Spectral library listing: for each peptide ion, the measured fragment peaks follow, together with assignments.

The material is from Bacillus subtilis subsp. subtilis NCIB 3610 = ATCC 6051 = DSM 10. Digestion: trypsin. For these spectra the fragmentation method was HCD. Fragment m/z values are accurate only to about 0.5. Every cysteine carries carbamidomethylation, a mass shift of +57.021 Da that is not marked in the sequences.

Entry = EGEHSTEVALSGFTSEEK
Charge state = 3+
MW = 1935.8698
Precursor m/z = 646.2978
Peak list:
(201.15 59)
(213.25 12)
(227.10 11) = b4++
(228.17 9)
(242.32 8)
(246.22 8)
(258.12 8) = y2-H2O
(260.14 12)
(270.22 8)
(272.19 87)
(273.10 10)
(284.09 11)
(300.31 8)
(319.28 41)
(341.18 8)
(343.14 20)
(347.18 8)
(353.18 8)
(357.24 8)
(371.11 26)
(372.06 9)
(374.01 18)
(383.13 8)
(385.25 11)
(387.15 10) = y3-H2O
(406.18 8)
(417.11 8)
(461.86 9) = b9-H2O++
(471.93 9)
(481.14 11)
(487.24 14)
(488.19 9)
(492.20 9) = y4
(558.21 15)
(559.39 9)
(588.62 13)
(593.15 11) = y5
(597.61 17)
(611.27 9)
(617.29 35)
(628.32 26)
(629.29 11)
(654.13 13)
(695.43 12)
(698.54 25)
(699.35 11)
(718.28 14)
(727.37 100)
(740.27 11) = y6
(766.23 14)
(770.18 12) = b7
(773.07 12)
(783.92 70)
(797.36 21) = y7
(833.38 13)
(851.14 8)
(868.74 37)
(869.45 20) = b8
(884.31 25) = y8
(885.44 9) = y8 isotope
(903.46 8)
(940.39 17) = b9
(960.51 16)
(974.31 8)
END
Probability correct: 99%

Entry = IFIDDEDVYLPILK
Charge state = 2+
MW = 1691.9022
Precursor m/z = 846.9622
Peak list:
(201.15 7)
(211.15 10)
(229.11 7)
(233.22 94) = a2
(234.14 9)
(240.07 4)
(242.16 4) = y2-H2O
(243.10 3)
(245.09 5)
(258.21 4)
(260.21 20) = y2
(261.19 74) = b2
(262.21 9)
(300.12 5)
(324.20 13)
(342.14 6)
(343.21 4)
(344.14 10)
(360.07 11)
(373.17 5) = y3
(374.21 6) = b3
(376.26 7)
(413.20 5)
(427.23 4)
(438.90 4)
(452.32 4) = y4-H2O
(455.20 4)
(457.20 4)
(459.11 6)
(470.24 100) = y4
(471.19 15)
(473.11 5)
(475.09 8)
(489.13 6) = b4
(491.13 6)
(505.15 3)
(507.22 3)
(556.15 3)
(573.94 10)
(583.26 20) = y5
(584.32 4) = y5 isotope
(586.11 5) = b5-H2O
(588.16 7)
(604.07 3)
(620.16 6)
(622.07 3)
(647.16 5)
(687.14 4)
(733.08 4)
(735.13 5)
(737.24 6)
(746.39 26) = y6
(747.46 8) = y6 isotope
(803.36 7)
(829.21 4)
(830.26 3)
(850.24 10)
(902.36 3)
(960.56 14) = y8
(961.44 8) = y8 isotope
(1089.64 6) = y9
(1090.51 3) = y9 isotope
(1180.60 4)
(1181.40 3)
END
Probability correct: 99%

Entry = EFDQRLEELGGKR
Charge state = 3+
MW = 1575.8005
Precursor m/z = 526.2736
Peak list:
(201.17 10)
(203.15 22)
(204.15 11)
(209.45 16)
(231.17 43)
(232.21 12)
(249.19 33) = a2
(256.21 11)
(259.19 15)
(265.94 24)
(298.21 15)
(299.23 11)
(321.54 18)
(330.19 27) = y6++
(355.18 9)
(360.27 10) = y3
(369.02 9)
(374.15 14) = b3-H2O
(386.20 11)
(396.14 9) = y10+++
(400.24 13) = y4-NH3
(417.28 85) = y4
(418.27 28) = y4 isotope
(425.29 10)
(474.35 9)
(483.64 9)
(495.58 12)
(514.41 10)
(515.32 11) = b8-H2O++
(517.68 9)
(520.62 68) = precursor-H2O+++
(530.08 76) = y5
(531.24 46)
(532.20 26)
(533.21 21)
(576.11 9)
(584.91 27)
(593.33 41) = y10++
(594.03 32)
(642.50 22)
(651.23 83) = y11++
(658.18 23) = b5-H2O
(659.27 36) = y6
(660.32 12) = y6 isotope
(677.24 9)
(678.26 18)
(679.32 25)
(680.28 40)
(724.88 25)
(734.27 21)
(735.28 70)
(736.28 100)
(737.28 27)
(771.26 18)
(788.34 9) = y7
(825.36 9)
(839.33 12)
(848.25 16)
(849.38 53)
(850.47 16)
(900.28 15)
(901.37 15)
(1029.38 17)
(1030.46 18)
END
Probability correct: 99%

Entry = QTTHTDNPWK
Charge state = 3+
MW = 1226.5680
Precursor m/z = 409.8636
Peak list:
(201.13 78)
(211.78 10)
(213.12 3)
(215.97 22) = y3++
(217.09 7)
(225.88 4)
(229.18 100)
(234.74 3)
(239.15 5)
(247.11 5)
(255.93 17)
(284.15 10)
(288.26 9)
(289.25 5)
(293.17 35)
(302.28 3)
(311.16 9)
(316.21 4)
(324.93 4)
(333.34 13) = y2
(334.37 3)
(339.96 7)
(346.04 5)
(348.51 5)
(357.26 7)
(366.15 6)
(368.69 7)
(377.37 5)
(379.05 3)
(381.82 9)
(383.53 7)
(387.11 4)
(388.21 4)
(390.85 9) = b7-H2O++
(392.38 15)
(398.11 12)
(401.00 10)
(404.18 12) = precursor-H2O+++
(423.18 5)
(430.16 17) = y3
(431.34 6) = y3 isotope
(440.45 5)
(449.23 4) = y7++
(450.07 4)
(451.08 6)
(468.18 3) = b4
(491.43 3)
(499.85 3) = y8++
(501.18 7)
(502.38 12)
(544.16 4) = y4
(552.19 5)
(602.21 15)
(603.25 47)
(604.28 8)
(605.93 4)
(665.95 4)
(667.16 7)
(714.31 9)
(760.31 5) = y6
(763.25 3)
(780.22 4)
(781.24 10)
(782.36 3)
END
Probability correct: 99%

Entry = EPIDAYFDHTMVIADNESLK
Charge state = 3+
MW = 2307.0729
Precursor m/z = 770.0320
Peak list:
(209.10 52)
(213.21 24)
(215.21 19)
(229.16 58)
(233.05 24)
(243.10 27) = y2-NH3
(260.16 19) = y2
(261.11 29)
(283.18 19)
(294.18 25)
(300.15 42)
(301.16 21)
(310.16 60)
(313.21 25)
(330.01 41)
(342.07 23)
(347.22 34) = y3
(348.20 34)
(357.08 36)
(358.16 26)
(391.15 37)
(412.16 20)
(423.26 36)
(426.04 19)
(427.19 20)
(428.49 26)
(437.15 100) = b4-H2O
(438.12 26) = b4-H2O isotope
(443.19 36)
(445.14 20) = y8++
(470.17 45)
(471.20 49)
(508.26 43)
(510.24 54)
(524.87 27)
(584.15 22)
(590.20 44) = y5
(596.29 25)
(633.21 26)
(671.32 23)
(679.57 19) = y12++
(705.15 23) = y6
(706.15 29)
(735.21 20)
(752.29 54)
(753.26 42)
(776.26 60) = y7
(777.20 35) = y7 isotope
(801.47 22) = y14-H2O++
(889.35 52) = y8
(890.41 26) = y8 isotope
(891.54 25)
(892.59 38)
(927.95 19)
(976.79 28)
(985.17 37) = y17++
(986.06 24)
(988.53 33) = y9
(996.36 21)
(1067.42 25)
(1068.32 21)
(1119.58 20) = y10
(1120.48 22)
(1171.54 18)
END
Probability correct: 99%

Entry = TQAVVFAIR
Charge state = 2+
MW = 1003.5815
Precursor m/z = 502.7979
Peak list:
(201.15 8)
(212.11 7) = b2-H2O
(215.19 23)
(217.40 6)
(218.22 77)
(226.16 8)
(228.18 6)
(229.12 6)
(230.14 51) = b2
(231.09 6)
(239.16 9)
(243.16 18)
(257.09 8)
(258.18 16)
(268.17 7)
(270.22 6) = y2-H2O
(276.16 9)
(283.19 5) = b3-H2O
(284.12 6) = b3-NH3
(286.14 54)
(294.22 9)
(299.13 8)
(301.09 28) = b3
(318.18 6)
(322.28 5)
(331.26 9)
(342.18 6) = y3-NH3
(357.17 25)
(359.23 11) = y3
(372.18 8) = a4
(388.26 55) = y7++
(389.33 11)
(393.12 9)
(400.29 8) = b4
(443.25 7)
(458.21 5)
(473.85 5)
(475.19 7)
(481.23 7) = b5-H2O
(485.16 23)
(486.20 17)
(493.97 9) = precursor-H2O++
(506.19 24) = y4
(507.24 8) = y4 isotope
(546.94 22)
(551.17 5)
(552.27 11)
(563.21 9)
(605.32 43) = y5
(606.31 10) = y5 isotope
(620.39 11)
(633.04 6)
(666.16 8)
(667.17 14)
(677.02 6)
(704.33 35) = y6
(705.38 9) = y6 isotope
(754.17 6)
(762.27 24)
(763.39 11)
(775.43 100) = y7
(776.49 36) = y7 isotope
(886.45 8) = y8-NH3
(891.45 8)
END
Probability correct: 99%